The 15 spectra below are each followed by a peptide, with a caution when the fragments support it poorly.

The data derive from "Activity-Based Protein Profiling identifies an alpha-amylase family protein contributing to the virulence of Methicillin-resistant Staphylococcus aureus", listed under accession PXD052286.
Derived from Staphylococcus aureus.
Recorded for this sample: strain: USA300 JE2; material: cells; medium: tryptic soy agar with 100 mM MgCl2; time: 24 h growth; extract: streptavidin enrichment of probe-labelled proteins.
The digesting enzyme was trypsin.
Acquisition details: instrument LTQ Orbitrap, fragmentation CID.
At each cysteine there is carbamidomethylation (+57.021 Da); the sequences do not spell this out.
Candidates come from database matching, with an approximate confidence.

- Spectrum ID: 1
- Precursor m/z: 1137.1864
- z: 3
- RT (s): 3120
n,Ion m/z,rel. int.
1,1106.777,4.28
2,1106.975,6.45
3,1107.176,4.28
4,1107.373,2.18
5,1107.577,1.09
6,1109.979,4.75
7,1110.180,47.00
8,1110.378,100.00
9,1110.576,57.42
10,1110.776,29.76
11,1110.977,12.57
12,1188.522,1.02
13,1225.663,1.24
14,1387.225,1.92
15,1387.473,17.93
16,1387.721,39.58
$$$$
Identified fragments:
y10-H2O 1110.576
b11 1188.522
y11 1225.663
Candidates:
1) VNVDDEGVCTVDMTLTSMGCPMGPQIIDQVK, weak, 60%
Observed mass: 3408.537 Da

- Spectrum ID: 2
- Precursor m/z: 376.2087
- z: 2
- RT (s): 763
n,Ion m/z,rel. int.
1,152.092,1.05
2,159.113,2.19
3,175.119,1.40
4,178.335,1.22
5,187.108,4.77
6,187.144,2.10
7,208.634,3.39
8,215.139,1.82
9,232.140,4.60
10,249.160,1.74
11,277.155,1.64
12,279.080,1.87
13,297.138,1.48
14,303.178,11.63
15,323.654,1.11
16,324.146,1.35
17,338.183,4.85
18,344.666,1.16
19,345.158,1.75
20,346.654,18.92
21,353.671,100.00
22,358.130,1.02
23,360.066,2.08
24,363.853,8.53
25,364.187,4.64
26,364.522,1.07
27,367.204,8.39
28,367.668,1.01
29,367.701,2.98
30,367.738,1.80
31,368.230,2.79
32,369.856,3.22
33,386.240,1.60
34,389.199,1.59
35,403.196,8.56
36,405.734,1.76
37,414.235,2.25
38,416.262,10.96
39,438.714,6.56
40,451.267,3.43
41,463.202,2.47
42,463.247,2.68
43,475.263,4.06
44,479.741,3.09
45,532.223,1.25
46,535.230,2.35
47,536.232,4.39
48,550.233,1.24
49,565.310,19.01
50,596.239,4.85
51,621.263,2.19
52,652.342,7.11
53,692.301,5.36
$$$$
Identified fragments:
y1 175.119
y2 232.140
precursor-H2O++ 367.204
precursor-NH3++ 367.701
Candidates:
1) IVGYSGR, strong, 85%
Mods: none | Observed mass: 750.403 Da

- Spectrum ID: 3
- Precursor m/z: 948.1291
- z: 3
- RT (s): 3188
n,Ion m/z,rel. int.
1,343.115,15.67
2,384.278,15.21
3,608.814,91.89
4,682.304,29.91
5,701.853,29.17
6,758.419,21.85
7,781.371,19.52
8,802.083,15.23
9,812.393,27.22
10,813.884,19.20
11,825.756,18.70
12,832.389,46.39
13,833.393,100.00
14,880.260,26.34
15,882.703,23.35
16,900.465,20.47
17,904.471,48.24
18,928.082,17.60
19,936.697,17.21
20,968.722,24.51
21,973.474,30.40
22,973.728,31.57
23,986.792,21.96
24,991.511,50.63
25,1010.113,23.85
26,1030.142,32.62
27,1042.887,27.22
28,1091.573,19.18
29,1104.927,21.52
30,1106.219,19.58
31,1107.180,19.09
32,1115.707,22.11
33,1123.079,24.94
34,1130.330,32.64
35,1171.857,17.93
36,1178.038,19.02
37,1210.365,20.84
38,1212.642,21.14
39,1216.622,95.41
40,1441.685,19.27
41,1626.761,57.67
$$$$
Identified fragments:
y11++ 608.814
y6 682.304
y12++ 701.853
y7 781.371
b7 812.393
y9 991.511
y11 1216.622
b15 1626.761
Candidates:
1) EVPQNMLSQLADGGWPQPIVDAYGEK, weak, 60%
Observed mass: 2841.365 Da

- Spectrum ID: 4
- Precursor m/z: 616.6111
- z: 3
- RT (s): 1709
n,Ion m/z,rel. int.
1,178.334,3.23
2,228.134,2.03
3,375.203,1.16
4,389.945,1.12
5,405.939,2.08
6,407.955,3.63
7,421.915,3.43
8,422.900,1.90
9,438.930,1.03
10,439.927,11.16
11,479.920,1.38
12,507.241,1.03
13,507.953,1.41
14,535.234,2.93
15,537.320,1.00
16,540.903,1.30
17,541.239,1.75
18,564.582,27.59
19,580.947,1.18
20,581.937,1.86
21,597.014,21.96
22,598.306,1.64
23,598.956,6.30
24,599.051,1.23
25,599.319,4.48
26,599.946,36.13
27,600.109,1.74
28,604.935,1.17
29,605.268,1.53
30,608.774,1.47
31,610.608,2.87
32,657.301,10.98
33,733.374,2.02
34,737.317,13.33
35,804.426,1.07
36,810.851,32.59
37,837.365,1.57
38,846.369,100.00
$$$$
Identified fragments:
b3 228.134
b4 375.203
a5 507.241
b5 535.234
y13+++ 540.903
y13+++ iso1 541.239
y14+++ 564.582
y10++ 608.774
precursor-H2O+++ 610.608
y11++ 657.301
y12++ 737.317
y7 804.426
y13++ 810.851
y14-H2O++ 837.365
y14++ 846.369
Candidates:
1) GVAFCPHCDGPLFENK, strong, 90%
Mods: only the fixed ones | Observed mass: 1846.811 Da

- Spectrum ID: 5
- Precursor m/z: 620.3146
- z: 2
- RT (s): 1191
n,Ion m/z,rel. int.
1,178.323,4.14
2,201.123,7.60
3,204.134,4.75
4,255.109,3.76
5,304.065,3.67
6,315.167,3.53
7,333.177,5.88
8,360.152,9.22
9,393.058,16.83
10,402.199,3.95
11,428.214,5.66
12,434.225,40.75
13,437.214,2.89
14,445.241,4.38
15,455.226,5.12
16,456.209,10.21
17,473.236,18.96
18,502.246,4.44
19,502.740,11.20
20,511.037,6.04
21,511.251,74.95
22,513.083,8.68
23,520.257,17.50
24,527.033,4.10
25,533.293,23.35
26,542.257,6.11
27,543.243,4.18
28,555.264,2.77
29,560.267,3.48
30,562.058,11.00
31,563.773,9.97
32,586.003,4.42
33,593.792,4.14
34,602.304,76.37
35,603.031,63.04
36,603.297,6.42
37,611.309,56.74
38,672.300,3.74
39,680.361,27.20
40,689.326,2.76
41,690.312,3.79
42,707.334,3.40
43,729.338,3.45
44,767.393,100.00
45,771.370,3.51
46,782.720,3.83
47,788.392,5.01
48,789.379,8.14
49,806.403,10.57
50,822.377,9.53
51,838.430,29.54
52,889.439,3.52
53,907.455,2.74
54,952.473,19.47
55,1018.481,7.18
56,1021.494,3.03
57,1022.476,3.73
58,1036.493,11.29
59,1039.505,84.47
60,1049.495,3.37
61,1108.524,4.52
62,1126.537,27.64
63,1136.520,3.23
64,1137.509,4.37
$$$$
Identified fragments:
y2 204.134
b3 315.167
y4 434.225
y5 533.293
precursor-H2O++ 611.309
b6-H2O 689.326
b6-NH3 690.312
b6 707.334
b7-H2O 788.392
b7-NH3 789.379
b7 806.403
y8-H2O 907.455
b9-H2O 1018.481
b9 1036.493
Candidates:
1) EGKTQYVETGK, moderate, 80%
2) EGKTQYVTEGK, very weak, 10%
The peaks leave doubt about the order of one residue pair.
Observed mass: 1238.615 Da

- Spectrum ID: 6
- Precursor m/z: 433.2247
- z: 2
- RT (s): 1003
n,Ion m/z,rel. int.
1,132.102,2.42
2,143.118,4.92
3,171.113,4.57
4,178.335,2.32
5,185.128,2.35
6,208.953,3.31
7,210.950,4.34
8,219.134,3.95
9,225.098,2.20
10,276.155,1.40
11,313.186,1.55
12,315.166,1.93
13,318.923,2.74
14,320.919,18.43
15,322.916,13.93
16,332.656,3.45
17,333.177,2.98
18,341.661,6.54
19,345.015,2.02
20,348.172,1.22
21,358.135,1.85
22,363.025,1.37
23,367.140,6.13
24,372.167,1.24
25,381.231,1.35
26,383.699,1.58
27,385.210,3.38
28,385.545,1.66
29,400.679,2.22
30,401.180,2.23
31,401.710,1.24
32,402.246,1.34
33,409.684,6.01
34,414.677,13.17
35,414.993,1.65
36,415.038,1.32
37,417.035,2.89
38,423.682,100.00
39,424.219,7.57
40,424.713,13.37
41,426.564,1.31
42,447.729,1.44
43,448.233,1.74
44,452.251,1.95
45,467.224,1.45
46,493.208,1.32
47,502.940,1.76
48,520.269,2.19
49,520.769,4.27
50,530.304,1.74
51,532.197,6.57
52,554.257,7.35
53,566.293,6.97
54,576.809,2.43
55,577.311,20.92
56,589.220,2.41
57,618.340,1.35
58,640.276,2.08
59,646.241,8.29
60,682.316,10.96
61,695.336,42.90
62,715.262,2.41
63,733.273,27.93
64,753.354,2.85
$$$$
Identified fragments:
a2 143.118
b2 171.113
y6++ 348.172
precursor-H2O++ 424.219
precursor-NH3++ 424.713
y4 452.251
b6-H2O 554.257
y5 566.293
y6 695.336
Candidates:
1) GIENGTFK, strong, 90%
Mods: none | Observed mass: 864.435 Da

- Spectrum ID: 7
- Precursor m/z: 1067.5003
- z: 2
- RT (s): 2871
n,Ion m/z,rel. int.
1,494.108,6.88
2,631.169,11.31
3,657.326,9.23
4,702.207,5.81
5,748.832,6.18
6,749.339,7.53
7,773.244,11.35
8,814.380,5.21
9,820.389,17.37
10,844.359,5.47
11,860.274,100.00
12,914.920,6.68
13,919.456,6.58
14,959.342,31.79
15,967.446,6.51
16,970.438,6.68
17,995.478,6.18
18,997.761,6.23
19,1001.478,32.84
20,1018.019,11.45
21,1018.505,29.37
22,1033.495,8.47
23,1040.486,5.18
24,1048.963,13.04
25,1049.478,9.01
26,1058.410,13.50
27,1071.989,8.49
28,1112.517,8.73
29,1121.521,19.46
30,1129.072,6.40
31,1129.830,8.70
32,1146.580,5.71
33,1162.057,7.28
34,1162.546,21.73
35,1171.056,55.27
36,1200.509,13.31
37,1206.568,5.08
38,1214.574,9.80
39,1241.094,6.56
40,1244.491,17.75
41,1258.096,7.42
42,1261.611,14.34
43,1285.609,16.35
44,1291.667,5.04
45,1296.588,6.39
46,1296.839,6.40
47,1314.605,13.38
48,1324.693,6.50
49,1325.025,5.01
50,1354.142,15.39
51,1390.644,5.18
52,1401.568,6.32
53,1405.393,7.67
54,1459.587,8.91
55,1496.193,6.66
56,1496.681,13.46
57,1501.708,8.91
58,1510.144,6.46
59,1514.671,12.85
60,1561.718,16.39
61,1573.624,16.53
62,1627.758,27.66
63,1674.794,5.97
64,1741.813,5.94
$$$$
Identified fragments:
y5 657.326
y6 820.389
y16-H2O++ 914.920
y7 919.456
y17++ 967.446
y8 1033.495
y9 1146.580
y10 1261.611
b13-H2O 1296.588
b13 1314.605
y11 1390.644
y13 1561.718
y14 1674.794
Candidates:
1) ISSGDLGNEDLNVYSFFEK, strong, 90%
Mods: none | Observed mass: 2132.986 Da

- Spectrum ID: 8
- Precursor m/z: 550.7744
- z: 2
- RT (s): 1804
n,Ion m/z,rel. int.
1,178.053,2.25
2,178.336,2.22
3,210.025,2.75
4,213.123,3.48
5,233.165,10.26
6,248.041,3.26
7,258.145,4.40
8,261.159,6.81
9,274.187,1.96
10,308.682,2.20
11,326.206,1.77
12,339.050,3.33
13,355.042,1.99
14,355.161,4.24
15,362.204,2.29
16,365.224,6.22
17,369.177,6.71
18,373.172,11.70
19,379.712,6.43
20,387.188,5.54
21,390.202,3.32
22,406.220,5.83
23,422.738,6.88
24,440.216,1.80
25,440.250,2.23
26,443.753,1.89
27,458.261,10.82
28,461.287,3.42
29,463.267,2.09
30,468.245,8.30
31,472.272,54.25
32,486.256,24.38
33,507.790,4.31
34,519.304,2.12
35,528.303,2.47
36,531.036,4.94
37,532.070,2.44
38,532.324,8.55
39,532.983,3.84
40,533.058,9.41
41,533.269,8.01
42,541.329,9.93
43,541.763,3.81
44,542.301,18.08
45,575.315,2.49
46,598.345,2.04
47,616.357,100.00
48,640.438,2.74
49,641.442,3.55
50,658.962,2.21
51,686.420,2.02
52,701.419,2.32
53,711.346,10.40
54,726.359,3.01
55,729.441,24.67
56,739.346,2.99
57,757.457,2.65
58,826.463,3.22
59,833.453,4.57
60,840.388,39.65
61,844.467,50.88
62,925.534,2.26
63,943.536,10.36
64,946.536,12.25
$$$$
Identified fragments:
a2 233.165
b2 261.159
y3 362.204
b3 390.202
precursor-H2O++ 541.763
y5 711.346
b5 739.346
b6 840.388
Candidates:
1) FIEYWTNK, strong, 90%
Mods: none | Observed mass: 1099.534 Da

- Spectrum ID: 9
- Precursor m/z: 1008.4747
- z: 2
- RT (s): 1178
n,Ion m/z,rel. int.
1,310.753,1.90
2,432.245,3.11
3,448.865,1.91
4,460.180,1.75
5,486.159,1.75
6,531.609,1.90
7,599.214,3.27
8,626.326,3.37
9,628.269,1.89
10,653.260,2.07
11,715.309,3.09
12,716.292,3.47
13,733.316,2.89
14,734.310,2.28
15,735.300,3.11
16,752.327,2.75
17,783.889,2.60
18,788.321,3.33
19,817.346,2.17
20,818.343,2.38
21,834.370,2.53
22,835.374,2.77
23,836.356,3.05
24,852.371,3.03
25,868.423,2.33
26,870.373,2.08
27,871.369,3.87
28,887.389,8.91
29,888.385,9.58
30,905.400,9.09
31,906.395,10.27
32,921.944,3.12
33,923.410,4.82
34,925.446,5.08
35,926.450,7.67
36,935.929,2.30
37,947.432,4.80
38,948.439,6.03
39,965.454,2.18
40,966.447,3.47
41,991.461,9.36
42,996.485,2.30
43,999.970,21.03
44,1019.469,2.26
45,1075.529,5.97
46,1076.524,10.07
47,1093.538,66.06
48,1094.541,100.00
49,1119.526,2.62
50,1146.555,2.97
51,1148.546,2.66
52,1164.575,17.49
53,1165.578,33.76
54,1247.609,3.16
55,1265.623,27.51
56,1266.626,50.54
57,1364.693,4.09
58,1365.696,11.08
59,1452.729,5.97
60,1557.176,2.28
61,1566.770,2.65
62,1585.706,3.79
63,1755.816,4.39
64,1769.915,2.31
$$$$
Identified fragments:
y4 432.245
y6 626.326
b7-H2O 733.316
b8-H2O 834.370
b8 852.371
y8 868.423
b9-H2O 905.400
b9 923.410
y9 925.446
y10 996.485
precursor-NH3++ 999.970
y11-H2O 1075.529
y11 1093.538
y12-H2O 1146.555
y12 1164.575
y13-H2O 1247.609
y13 1265.623
y14 1364.693
Candidates:
1) SSFENSVTAPAGNQGHGLDK, strong, 90%
Mods: none | Observed mass: 2014.935 Da

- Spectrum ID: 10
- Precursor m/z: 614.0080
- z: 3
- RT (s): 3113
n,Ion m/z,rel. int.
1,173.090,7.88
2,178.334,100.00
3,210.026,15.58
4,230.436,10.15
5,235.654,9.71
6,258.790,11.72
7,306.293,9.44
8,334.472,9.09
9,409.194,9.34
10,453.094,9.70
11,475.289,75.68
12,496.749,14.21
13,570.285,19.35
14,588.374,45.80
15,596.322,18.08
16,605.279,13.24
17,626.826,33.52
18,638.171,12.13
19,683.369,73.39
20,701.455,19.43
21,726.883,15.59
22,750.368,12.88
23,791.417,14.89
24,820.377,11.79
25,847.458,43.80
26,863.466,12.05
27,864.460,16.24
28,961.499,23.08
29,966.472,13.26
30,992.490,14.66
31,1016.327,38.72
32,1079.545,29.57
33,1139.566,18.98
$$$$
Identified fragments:
y4 475.289
b8++ 496.749
b9++ 570.285
y5 588.374
b10++ 626.826
b11++ 683.369
y6 701.455
b12++ 726.883
b6 750.368
b14++ 847.458
b8 992.490
b9 1139.566
Candidates:
1) SYKEELIEFILSIQK, very strong, 99%
Mods: none | Observed mass: 1839.002 Da

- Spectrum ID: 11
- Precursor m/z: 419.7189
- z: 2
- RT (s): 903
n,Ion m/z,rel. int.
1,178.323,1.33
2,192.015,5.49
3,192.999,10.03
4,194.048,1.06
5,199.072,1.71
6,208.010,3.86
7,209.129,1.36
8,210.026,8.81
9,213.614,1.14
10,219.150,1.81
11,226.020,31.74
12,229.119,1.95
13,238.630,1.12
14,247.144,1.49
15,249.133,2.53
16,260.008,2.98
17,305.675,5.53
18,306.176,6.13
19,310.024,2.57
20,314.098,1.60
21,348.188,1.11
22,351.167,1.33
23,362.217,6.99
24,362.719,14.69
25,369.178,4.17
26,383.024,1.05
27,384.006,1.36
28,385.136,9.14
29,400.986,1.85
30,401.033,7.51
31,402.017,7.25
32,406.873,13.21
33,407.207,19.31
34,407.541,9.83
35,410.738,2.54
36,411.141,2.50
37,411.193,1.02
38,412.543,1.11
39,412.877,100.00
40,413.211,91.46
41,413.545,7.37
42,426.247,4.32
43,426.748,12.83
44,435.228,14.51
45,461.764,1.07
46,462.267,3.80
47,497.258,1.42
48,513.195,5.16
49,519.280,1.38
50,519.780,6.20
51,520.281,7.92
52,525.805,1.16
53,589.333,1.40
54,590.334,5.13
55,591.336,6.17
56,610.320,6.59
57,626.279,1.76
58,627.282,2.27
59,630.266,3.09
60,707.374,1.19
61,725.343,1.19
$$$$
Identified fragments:
b2 229.119
y4 348.188
y6 610.320
y7 725.343
Candidates:
1) IDYVSGGK, strong, 90%
Mods: none | Observed mass: 837.423 Da

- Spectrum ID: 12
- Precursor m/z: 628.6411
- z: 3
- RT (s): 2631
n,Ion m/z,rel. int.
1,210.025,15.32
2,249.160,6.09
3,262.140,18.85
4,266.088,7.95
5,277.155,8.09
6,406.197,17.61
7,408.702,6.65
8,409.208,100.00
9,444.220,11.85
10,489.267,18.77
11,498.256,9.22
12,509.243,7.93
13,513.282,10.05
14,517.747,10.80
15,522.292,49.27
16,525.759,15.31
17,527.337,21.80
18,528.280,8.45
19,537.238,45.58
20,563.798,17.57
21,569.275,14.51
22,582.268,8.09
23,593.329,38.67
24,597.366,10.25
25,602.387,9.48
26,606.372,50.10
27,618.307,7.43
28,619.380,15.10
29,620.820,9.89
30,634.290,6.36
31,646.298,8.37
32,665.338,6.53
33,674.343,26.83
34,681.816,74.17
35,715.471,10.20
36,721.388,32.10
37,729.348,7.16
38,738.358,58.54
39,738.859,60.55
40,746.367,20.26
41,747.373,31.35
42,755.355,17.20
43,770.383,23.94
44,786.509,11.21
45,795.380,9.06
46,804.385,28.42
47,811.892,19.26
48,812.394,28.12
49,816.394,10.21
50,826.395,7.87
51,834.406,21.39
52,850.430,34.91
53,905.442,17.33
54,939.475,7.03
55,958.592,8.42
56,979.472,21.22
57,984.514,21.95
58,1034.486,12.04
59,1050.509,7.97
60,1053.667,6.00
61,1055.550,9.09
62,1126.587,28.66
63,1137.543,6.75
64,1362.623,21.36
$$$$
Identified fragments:
a2 249.160
y2 262.140
b2 277.155
b3 406.197
y3 409.208
PLSAE internal 498.256
a4 509.243
y4 522.292
y9++ 525.759
b4 537.238
y10++ 569.275
y5 593.329
b5 634.290
y12-H2O++ 665.338
y12++ 674.343
y6 721.388
b6 747.373
y14-H2O++ 795.380
y14++ 804.385
b7-H2O 816.394
b7 834.406
y7 850.430
b8 905.442
y8 979.472
b9 1034.486
y9 1050.509
y10 1137.543
b12 1362.623
Candidates:
1) IYEMPLSAEEQALFDK, very strong, 99%
Mods: none | Observed mass: 1882.901 Da

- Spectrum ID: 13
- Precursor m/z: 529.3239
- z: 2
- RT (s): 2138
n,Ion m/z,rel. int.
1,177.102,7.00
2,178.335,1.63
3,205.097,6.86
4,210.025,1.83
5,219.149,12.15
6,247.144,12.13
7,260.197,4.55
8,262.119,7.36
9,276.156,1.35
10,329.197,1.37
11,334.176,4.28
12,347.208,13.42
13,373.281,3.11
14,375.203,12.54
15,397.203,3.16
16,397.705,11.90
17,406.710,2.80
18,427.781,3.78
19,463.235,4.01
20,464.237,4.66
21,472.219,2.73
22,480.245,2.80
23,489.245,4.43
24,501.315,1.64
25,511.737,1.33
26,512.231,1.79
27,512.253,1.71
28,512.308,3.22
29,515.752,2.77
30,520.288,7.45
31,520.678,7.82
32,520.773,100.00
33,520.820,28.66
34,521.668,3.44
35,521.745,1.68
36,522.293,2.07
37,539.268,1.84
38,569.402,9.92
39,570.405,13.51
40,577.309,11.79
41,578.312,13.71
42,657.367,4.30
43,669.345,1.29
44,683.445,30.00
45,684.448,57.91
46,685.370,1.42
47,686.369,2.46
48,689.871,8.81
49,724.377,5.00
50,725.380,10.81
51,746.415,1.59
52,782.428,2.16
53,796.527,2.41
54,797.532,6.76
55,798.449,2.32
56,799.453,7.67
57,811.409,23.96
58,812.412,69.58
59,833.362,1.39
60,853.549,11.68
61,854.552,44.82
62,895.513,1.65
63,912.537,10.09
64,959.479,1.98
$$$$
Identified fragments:
a2 177.102
b2 205.097
y2 260.197
b3 262.119
a4 347.208
y3 373.281
b4 375.203
b5-NH3 472.219
b5 489.245
y5 569.402
a7 657.367
y6 683.445
b7 685.370
y7 796.527
b8 798.449
y8 853.549
Candidates:
1) GFGINPVIIK, very strong, 99%
Mods: none | Observed mass: 1056.633 Da

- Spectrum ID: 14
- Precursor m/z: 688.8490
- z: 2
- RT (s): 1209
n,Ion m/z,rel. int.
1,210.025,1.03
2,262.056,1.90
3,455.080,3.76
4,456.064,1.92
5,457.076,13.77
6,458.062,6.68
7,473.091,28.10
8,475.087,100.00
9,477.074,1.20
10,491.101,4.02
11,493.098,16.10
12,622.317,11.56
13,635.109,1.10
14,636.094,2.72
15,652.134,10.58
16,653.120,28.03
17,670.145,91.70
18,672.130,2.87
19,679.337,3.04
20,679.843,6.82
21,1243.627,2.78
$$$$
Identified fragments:
precursor-H2O++ 679.843
Candidates:
1) QQIQATFEQQR, weak, 60%
Observed mass: 1375.683 Da

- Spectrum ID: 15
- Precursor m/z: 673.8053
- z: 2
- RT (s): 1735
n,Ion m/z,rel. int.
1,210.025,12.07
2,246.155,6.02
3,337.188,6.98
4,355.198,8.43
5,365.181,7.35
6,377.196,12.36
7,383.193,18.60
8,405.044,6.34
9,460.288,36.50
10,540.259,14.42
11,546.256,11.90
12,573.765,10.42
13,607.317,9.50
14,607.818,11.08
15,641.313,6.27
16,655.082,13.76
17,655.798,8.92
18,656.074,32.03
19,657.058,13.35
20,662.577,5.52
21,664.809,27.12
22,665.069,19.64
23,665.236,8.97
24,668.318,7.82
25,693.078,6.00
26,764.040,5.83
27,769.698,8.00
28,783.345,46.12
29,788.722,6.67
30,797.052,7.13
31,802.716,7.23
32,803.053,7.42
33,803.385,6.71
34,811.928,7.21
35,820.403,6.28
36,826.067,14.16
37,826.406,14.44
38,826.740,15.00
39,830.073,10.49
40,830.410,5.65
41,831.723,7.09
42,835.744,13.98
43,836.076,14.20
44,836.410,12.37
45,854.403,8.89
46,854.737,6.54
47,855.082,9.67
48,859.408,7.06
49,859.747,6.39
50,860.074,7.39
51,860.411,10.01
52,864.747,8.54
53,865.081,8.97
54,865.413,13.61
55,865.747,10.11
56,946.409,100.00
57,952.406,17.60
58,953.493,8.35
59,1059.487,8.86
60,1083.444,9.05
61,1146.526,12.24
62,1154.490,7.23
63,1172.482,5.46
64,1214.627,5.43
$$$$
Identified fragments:
y2 246.155
y3 377.196
b4-H2O 383.193
y4 540.259
b5-H2O 546.256
y9++ 573.765
y5 668.318
y6 783.345
y7 946.409
b8-H2O 952.406
y8 1059.487
b9-H2O 1083.444
y9 1146.526
b10-H2O 1154.490
b10 1172.482
Candidates:
1) EASIYDQYMAR, very strong, 99%
Mods: none | Observed mass: 1345.596 Da